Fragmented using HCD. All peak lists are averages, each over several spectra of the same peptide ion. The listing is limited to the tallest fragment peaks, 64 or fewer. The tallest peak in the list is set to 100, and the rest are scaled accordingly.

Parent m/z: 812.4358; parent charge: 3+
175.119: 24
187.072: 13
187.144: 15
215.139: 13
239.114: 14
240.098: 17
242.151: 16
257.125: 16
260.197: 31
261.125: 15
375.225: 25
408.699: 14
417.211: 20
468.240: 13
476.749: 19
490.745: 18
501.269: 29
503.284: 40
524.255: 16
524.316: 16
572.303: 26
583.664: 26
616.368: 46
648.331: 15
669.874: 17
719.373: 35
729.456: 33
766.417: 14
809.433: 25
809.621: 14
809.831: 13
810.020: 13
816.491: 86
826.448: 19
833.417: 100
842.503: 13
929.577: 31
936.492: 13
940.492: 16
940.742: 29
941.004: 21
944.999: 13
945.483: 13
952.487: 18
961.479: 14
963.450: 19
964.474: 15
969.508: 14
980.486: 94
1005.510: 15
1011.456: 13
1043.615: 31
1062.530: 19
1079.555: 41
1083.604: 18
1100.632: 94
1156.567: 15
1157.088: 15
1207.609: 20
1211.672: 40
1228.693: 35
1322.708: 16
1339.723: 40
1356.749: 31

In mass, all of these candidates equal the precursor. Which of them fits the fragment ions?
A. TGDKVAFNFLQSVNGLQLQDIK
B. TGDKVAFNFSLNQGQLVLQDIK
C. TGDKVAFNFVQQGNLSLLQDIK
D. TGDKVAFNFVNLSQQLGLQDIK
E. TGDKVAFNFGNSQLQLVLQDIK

C = TGDKVAFNFVQQGNLSLLQDIK.

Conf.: very high, 99%
Ion assignments: 242.151: internal LQ; 257.125: internal QQ; 260.197: y2; 375.225: y3; 408.699: b8-NH3^2; 417.211: b8^2; 490.745: b9^2; 501.269: b5; 503.284: y4; 572.303: b6; 616.368: y5; 669.874: y12-H2O^2; 719.373: b7; 729.456: y6; 816.491: y7; 833.417: b8; 929.577: y8; 952.487: a9; 963.450: b9-NH3; 980.486: b9; 1043.615: y9; 1062.530: b10-NH3; 1079.555: b10; 1083.604: y10-NH3; 1100.632: y10; 1207.609: b11; 1211.672: y11-NH3; 1228.693: y11; 1339.723: y12-NH3; 1356.749: y12